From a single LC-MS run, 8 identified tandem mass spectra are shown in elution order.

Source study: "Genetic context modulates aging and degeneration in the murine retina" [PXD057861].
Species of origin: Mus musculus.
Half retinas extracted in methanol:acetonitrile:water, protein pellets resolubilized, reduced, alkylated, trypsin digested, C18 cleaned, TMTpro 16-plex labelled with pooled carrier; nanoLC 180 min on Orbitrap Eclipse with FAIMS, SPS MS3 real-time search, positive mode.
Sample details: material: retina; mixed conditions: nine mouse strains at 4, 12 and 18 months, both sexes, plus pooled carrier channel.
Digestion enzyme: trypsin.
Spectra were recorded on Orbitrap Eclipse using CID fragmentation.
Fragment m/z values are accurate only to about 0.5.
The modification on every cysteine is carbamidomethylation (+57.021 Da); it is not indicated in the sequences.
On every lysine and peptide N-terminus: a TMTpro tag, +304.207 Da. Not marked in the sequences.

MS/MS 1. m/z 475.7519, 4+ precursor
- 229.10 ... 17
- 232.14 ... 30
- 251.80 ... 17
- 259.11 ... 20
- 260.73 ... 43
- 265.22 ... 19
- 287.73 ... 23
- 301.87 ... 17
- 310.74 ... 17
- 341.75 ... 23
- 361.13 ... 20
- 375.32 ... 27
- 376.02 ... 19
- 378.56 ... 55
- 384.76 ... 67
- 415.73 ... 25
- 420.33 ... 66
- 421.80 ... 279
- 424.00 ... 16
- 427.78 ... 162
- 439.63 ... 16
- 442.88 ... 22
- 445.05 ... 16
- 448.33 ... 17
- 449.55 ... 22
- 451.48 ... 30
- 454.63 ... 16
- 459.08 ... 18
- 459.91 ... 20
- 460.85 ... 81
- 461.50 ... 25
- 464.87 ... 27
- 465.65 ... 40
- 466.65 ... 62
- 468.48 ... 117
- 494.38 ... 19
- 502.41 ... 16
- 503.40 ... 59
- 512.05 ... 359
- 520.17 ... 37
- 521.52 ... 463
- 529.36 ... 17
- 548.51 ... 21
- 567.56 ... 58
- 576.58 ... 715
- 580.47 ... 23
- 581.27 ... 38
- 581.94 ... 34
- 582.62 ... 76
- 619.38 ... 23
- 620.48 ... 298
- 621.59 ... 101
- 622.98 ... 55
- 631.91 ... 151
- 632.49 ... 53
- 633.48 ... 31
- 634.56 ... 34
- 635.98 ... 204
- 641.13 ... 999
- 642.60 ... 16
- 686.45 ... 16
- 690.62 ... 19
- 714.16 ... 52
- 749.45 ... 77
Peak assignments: y2 +GR = 232.14, y3 +E = 361.13, y8++ = 468.48, y9++ +S = 512.05, y10++ +E = 576.58, y11++ +E = 641.13, y11+++ = 427.78, y12+++ +V = 460.85, b1 +D = 420.33, b2 +T = 521.52, b3 +V = 620.48, b4 +E = 749.45, y11-H2O++ = 631.91, y11-H2O+++ = 421.80, b3 isotope = 621.59
Peptide: DTVEESARPHLEGR
Confidence in the match: 98%
Modifications: only the fixed ones
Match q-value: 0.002
Source protein: NADH:ubiquinone oxidoreductase core subunit V3 (Ndufv3, Q3U422)

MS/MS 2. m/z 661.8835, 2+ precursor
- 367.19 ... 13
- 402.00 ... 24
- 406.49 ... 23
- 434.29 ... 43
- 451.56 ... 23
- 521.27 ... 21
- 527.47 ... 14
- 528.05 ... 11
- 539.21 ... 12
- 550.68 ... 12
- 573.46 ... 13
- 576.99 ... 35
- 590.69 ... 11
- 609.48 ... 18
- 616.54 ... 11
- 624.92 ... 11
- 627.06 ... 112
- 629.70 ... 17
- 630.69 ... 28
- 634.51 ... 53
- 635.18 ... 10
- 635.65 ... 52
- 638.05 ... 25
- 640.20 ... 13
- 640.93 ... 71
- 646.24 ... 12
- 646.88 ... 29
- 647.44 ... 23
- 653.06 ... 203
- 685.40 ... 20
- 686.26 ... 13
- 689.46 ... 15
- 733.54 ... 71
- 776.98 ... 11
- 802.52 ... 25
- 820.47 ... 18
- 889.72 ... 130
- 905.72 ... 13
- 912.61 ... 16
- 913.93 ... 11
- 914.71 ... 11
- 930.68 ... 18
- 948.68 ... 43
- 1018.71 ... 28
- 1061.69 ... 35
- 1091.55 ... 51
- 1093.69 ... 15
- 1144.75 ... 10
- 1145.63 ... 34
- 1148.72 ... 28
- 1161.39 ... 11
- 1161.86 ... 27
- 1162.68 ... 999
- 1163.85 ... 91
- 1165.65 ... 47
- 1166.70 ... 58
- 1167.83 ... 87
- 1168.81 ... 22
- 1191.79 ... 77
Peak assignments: y7++ = 402.00, y8 +S = 889.72, b1 +E = 434.29, b2 +S = 521.27, b3 +I = 634.51, b4 +V = 733.54, b6 +SQ = 948.68, b7 +L = 1061.69, b8 +S = 1148.72, a1 = 406.49, parent-H2O++ = 653.06
Peptide: ESIVSQLSR
Confidence in the match: 99%
Modifications: only the fixed ones
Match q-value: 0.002
Source protein: Myosin-3 (Myh3, P13541)

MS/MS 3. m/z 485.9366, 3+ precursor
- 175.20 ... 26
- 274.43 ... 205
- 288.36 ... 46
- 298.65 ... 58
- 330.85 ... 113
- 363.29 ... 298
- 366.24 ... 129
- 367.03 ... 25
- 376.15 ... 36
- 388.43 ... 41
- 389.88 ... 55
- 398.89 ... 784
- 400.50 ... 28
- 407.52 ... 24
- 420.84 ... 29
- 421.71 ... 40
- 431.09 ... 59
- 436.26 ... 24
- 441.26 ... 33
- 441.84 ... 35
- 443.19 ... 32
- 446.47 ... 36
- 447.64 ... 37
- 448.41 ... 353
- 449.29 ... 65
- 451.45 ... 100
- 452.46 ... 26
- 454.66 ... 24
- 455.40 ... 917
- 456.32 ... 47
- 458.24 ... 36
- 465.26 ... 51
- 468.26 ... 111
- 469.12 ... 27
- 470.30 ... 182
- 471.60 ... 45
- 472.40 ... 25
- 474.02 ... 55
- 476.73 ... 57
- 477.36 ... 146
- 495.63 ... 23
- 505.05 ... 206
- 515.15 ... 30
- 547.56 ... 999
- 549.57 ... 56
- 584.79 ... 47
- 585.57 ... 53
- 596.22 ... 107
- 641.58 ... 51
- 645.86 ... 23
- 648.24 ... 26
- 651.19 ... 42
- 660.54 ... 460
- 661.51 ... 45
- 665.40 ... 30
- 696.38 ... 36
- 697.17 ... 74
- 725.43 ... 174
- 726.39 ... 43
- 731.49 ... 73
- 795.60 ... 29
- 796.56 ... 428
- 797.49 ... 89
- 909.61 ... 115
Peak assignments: y1 +R = 175.20, y2 +L = 288.36, y3 +C = 448.41, y4 +V = 547.56, y4++ = 274.43, y5 +I = 660.54, y5++ = 330.85, y6 +A = 731.49, y6++ = 366.24, b1 +Y = 468.26, b2 +Q = 596.22, b3 +E = 725.43, b3++ = 363.29, b4 +A = 796.56, b4++ = 398.89, b5 +I = 909.61, b5++ = 455.40, b6++ +V = 505.05, y3 isotope = 449.29, b1 isotope = 469.12, y5 isotope = 661.51, b3 isotope = 726.39, b4 isotope = 797.49
Peptide: YQEAIVCLR
Confidence in the match: 99%
Modifications: only the fixed ones
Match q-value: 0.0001
Source protein: Aryl-hydrocarbon-interacting protein-like 1 (Aipl1, Q924K1)

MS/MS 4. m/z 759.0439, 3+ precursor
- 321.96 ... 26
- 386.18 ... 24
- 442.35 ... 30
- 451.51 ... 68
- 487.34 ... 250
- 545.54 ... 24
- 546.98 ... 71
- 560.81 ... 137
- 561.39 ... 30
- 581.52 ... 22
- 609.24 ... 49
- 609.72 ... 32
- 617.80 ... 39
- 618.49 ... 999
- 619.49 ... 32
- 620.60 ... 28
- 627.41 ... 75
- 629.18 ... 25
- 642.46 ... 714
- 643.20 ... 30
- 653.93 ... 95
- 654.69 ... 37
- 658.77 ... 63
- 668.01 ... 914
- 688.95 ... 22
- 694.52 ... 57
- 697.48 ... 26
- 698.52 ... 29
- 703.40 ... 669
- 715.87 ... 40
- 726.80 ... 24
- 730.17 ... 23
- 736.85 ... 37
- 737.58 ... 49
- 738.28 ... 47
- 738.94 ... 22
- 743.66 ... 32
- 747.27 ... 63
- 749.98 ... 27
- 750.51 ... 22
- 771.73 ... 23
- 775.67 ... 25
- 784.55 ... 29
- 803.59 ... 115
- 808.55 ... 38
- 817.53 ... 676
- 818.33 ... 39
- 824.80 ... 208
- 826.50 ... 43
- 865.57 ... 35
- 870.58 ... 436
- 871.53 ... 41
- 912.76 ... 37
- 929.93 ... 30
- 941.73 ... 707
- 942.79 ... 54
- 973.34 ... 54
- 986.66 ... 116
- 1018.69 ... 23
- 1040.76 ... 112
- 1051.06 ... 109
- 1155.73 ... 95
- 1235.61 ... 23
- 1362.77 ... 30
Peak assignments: y4 = 545.54, y7 +DLP = 870.58, y8 +A = 941.73, y9 +V = 1040.76, y10 +D = 1155.73, b1 +H = 442.35, b6++ = 487.34, b7++ +F = 560.81, b8 +D = 1235.61, b8++ = 618.49, b9++ +V = 668.01, b10++ +A = 703.40, b15++ = 986.66, b16++ +E = 1051.06, y6-H2O = 737.58, y5 or b3 = 642.46, y14++ or b12++ = 817.53, y7 isotope = 871.53, y8 isotope = 942.79
Peptide: HEAESDFDVADLPQLER
Confidence in the match: 99%
Modifications: only the fixed ones
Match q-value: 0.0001
Source protein: Regulator of G-protein signaling 9-binding protein (Rgs9bp, Q148R9)

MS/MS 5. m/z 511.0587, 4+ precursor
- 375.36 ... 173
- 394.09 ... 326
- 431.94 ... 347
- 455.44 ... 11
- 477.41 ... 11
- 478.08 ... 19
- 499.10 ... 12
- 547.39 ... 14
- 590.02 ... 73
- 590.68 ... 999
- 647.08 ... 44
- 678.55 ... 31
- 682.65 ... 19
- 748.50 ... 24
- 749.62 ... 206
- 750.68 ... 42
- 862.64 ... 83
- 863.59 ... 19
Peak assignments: y8++ = 590.68, y8+++ = 394.09, y9++ +L = 647.08, b3 +LEM = 678.55, b4 +A = 749.62, b4++ = 375.36, b5 +L = 862.64, y9+++ or b5++ = 431.94, b4 isotope = 750.68, b5 isotope = 863.59
Peptide: LEMALPQPVLHGK
Confidence in the match: 90%
Modifications: only the fixed ones
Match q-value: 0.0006
Source protein: Cyclic nucleotide-gated channel beta-1 (Cngb1, E1AZ71)

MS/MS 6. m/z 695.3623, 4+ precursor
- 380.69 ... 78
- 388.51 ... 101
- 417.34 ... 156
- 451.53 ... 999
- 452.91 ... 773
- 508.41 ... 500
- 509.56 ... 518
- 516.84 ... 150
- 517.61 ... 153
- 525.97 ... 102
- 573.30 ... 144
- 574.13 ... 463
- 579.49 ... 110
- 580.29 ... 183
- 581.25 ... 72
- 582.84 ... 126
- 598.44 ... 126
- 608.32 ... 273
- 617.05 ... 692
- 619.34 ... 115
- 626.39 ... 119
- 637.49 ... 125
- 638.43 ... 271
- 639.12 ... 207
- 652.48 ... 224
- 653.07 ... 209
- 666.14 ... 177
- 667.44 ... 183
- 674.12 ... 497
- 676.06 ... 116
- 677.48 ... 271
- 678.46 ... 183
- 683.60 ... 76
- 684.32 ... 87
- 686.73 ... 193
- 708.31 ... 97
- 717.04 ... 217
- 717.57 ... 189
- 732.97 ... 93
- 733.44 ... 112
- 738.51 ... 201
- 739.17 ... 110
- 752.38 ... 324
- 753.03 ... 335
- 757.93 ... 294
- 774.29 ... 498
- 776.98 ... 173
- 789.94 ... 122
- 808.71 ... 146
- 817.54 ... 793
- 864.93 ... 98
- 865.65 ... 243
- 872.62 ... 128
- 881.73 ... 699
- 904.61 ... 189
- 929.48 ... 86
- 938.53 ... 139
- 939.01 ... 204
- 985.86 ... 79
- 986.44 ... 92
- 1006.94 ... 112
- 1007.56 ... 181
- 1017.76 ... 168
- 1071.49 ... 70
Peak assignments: y1 +K = 451.53, y2 +G = 508.41, y3 +E = 637.49, y8++ = 617.05, y10++ +EA = 717.04, y11++ +A = 752.38, y13++ +EE = 881.73, b6 = 904.61, b7 +L = 1017.76, b7++ = 509.56, b10++ +EEA = 674.12, b11++ +E = 738.51, b12++ +A = 774.29, b17++ = 1071.49
Peptide: SELQAALEEAEASLEHEEGK
Confidence in the match: 99%
Modifications: only the fixed ones
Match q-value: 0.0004
Source protein: Myosin-1 (Myh1, Q5SX40)

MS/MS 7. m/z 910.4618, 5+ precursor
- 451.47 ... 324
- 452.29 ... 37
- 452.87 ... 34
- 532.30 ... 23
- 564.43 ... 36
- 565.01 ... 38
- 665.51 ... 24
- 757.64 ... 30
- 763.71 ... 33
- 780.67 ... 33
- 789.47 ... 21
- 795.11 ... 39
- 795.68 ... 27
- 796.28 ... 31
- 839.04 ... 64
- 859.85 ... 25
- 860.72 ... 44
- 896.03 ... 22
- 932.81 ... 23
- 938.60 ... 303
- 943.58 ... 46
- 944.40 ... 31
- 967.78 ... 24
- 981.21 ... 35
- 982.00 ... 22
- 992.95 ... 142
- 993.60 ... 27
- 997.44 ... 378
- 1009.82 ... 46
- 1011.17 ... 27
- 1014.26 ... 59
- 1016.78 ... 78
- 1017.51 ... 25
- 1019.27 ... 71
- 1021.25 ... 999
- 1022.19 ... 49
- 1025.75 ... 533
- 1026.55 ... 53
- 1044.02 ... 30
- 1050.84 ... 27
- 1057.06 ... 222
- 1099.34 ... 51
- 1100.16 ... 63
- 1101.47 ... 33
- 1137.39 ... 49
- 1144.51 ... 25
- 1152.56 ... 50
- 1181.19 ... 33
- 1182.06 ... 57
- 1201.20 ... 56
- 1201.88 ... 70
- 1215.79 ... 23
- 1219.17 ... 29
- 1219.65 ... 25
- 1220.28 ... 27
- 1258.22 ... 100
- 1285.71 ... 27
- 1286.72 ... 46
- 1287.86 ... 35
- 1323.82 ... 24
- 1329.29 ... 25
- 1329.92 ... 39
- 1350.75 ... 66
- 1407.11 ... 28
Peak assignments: y1 +K = 451.47, y2 +I = 564.43, y3 +T = 665.51, b7 = 1137.39, y1 isotope = 452.29
Peptide: MVDEDQDEEEEKDSILGQLQNLQNMDLDTIK
Confidence in the match: 90%
Modifications: only the fixed ones
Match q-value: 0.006
Source protein: Complexin-4 (Cplx4, Q80WM3)

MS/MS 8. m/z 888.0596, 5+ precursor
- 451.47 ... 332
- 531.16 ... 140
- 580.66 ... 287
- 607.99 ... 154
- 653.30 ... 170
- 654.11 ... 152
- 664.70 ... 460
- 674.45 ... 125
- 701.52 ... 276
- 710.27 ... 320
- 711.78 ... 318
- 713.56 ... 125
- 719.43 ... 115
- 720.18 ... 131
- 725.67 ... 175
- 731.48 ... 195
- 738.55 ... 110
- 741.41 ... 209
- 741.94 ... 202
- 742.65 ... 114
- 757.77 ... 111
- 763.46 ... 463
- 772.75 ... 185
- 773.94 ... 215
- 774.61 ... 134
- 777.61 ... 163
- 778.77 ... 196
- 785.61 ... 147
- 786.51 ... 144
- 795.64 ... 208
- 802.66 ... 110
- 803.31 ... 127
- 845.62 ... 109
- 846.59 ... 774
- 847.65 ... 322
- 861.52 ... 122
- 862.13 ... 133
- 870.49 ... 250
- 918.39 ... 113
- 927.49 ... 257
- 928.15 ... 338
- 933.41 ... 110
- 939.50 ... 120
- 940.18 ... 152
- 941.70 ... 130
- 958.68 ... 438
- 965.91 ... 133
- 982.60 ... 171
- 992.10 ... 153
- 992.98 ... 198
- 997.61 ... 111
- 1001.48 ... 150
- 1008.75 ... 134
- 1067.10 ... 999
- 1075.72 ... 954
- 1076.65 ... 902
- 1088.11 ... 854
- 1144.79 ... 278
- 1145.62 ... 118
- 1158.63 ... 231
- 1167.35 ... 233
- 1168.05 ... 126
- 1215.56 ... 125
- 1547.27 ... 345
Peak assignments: y1 +K = 451.47, y2 +E = 580.66, y4 +GT = 738.55, y5 +G = 795.64, y17++ = 1075.72, y19++ +AL = 1168.05, b4 = 731.48, b5 +D = 846.59, b10++ = 710.27, y5-H2O = 777.61, b4-H2O = 713.56, b5 isotope = 847.65
Peptide: IISLDPSDCLQPLSMQALPAQPESLCIVEMGGTEK
Confidence in the match: 90%
Modifications: only the fixed ones
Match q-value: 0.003
Source protein: Splicing factor 3B subunit 3 (Sf3b3, Q921M3)